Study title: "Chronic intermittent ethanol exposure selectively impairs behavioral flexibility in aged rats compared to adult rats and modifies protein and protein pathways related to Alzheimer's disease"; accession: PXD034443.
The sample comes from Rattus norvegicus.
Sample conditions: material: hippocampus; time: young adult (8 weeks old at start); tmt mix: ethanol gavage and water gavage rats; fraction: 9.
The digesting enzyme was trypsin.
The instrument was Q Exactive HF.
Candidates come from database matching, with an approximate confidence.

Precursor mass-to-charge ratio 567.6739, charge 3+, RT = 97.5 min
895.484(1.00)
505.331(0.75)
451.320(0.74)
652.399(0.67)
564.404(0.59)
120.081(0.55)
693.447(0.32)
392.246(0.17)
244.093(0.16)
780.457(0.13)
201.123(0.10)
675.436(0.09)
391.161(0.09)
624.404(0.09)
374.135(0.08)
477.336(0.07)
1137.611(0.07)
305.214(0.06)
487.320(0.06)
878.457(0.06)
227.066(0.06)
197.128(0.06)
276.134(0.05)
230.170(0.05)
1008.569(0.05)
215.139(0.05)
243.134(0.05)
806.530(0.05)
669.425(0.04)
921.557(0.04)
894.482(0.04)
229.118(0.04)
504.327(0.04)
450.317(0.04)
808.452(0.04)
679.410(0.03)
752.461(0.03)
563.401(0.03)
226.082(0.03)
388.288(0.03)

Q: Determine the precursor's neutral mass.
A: The calculation (m/z − 1.00728) × 3 returns 1700.000 Da.

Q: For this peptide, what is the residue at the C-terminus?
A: K = lysine.

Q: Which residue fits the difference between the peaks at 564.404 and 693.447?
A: The peaks are 129.043 apart, matching glutamate (E) with residue mass 129.043.

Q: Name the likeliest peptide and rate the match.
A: [TMTpro]-SLFQDLELK[TMTpro]
Conf.: 0.99
Lower-ranked matches: none in contention

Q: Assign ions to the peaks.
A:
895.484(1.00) [b_5]
505.331(0.75) [b_2]
451.320(0.74) [y_1]
652.399(0.67) [b_3]
564.404(0.59) [y_2]
120.081(0.55) [immonium F]
693.447(0.32) [y_3]
392.246(0.17) [b_1]
244.093(0.16) [internal QD]
780.457(0.13) [b_4]
201.123(0.10) [internal DL-CO]
675.436(0.09) [y_3-H2O]
391.161(0.09) [internal FQD]
624.404(0.09) [a_3]
374.135(0.08) [unknown]
477.336(0.07) [a_2]
1137.611(0.07) [b_7]
305.214(0.06) [intact tag]
487.320(0.06) [b_2-H2O]
878.457(0.06) [b_5-NH3]
227.066(0.06) [unknown]
197.128(0.06) [unknown]
276.134(0.05) [internal FQ]
230.170(0.05) [unknown]
1008.569(0.05) [b_6]
215.139(0.05) [internal LE-CO]
243.134(0.05) [internal LE]
806.530(0.05) [y_4]
669.425(0.04) [unknown]
921.557(0.04) [y_5]
894.482(0.04) [unknown]
229.118(0.04) [internal DL]
504.327(0.04) [unknown]
450.317(0.04) [unknown]
808.452(0.04) [unknown]
679.410(0.03) [unknown]
752.461(0.03) [a_4]
563.401(0.03) [unknown]
226.082(0.03) [unknown]
388.288(0.03) [unknown]